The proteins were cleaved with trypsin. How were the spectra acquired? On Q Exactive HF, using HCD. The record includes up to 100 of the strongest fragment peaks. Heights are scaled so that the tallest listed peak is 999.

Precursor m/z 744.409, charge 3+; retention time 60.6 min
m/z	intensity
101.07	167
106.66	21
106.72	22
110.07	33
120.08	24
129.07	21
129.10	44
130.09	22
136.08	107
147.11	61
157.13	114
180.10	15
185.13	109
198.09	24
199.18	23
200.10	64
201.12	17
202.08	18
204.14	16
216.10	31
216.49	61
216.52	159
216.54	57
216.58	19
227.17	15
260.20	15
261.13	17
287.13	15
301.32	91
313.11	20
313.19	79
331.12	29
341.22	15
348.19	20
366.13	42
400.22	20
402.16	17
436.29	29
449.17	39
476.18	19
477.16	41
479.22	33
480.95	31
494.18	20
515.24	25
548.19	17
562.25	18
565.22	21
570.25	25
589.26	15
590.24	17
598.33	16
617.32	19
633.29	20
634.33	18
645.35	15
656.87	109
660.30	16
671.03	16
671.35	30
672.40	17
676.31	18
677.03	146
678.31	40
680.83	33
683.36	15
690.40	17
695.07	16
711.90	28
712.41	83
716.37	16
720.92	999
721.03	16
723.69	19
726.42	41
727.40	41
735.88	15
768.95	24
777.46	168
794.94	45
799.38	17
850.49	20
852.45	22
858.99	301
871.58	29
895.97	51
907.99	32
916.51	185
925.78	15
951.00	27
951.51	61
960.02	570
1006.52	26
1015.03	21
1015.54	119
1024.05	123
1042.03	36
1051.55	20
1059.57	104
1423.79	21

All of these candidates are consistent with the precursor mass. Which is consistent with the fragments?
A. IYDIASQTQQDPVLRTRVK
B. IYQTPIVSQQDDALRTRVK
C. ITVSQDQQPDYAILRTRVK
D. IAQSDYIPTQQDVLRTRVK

D
b and y ions that find a matching peak: 5 for A, 2 for B, 2 for C and 15 for D.

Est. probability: 99%
Peak identities:
  720.92 y12^2
  960.02 y16^2
  858.99 y14^2
  916.51 y15^2
  777.46 y13^2
  101.07 Imm-Q
  1024.05 y17^2
  1015.54 y17-NH3^2
  157.13 a2
  185.13 b2
  136.08 Imm-Y
  1059.57 y18^2
  712.41 y12-NH3^2
  313.19 b3
  200.10 int AQ
  147.11 y1
  951.51 y16-NH3^2
  129.10 y1-H2O
  366.13 int SDY
  678.31 b6
  479.22 int SDYI
  907.99 y15-NH3^2
  216.10 int QS
  871.58 y7
  331.12 int QSD
  436.29 y7^2
  711.90 y12-H2O^2
  570.25 int PTQQD
  515.24 b5
  198.09 int QS-H2O
  768.95 y13-NH3^2
  130.09 y1-NH3
  1423.79 y12-NH3
  400.22 b4
  313.11 int QSD-H2O
  402.16 int AQSD
  660.30 b6-H2O
  287.13 int AQS